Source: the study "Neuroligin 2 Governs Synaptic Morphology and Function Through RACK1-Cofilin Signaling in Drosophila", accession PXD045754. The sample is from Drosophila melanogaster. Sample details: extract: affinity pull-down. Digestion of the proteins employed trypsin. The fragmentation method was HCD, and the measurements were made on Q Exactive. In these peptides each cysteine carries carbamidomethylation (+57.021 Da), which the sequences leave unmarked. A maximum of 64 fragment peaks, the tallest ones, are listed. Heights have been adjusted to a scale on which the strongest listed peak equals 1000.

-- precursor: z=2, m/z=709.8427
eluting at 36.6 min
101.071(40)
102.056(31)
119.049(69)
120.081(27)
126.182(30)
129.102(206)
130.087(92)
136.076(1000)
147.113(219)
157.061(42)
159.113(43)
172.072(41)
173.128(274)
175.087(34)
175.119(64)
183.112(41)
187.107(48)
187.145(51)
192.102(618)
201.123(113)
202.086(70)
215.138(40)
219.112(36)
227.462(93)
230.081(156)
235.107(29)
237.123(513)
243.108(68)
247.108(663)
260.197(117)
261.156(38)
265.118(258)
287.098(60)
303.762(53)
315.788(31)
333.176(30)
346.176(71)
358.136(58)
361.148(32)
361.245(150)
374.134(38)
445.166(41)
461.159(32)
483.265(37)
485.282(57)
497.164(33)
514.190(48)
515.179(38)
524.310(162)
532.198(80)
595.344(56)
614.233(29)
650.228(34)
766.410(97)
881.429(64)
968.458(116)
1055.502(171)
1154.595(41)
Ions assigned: immonium Y (136.076); b2-H2O (247.108); a2 (237.123); internal TV-CO (173.128); b2 (265.118); y1 (147.113); y1-H2O (129.102); y10 (1055.502); y4 (524.310); y3 (361.245); y2 (260.197); internal TV (201.123); y7 (766.410); y1-NH3 (130.087); b3-H2O (346.176); internal GNA (243.108); y8 (881.429); internal DGN (287.098); internal DGNA (358.136); y5 (595.344); internal TL-CO (187.145); internal VS (187.107); internal VS-CO (159.113); internal GN (172.072); internal TV-H2O (183.112); internal TL (215.138); internal SDGN (374.134); internal AY (235.107)
Match: YTVSSDGNAYTLK, 99%
Molecular formula: C62H95N15O23 | Calculated monoisotopic mass: 1417.6725 Da | Precursor error: -1.2 ppm | Explained intensity: 70% | Protein: Protein Obscurin (Obsc, A8DYP0) | Protein's organism: Drosophila melanogaster | Observed mass: 1417.671 Da | Stretches of unproven order: Y1-T2, G7-N8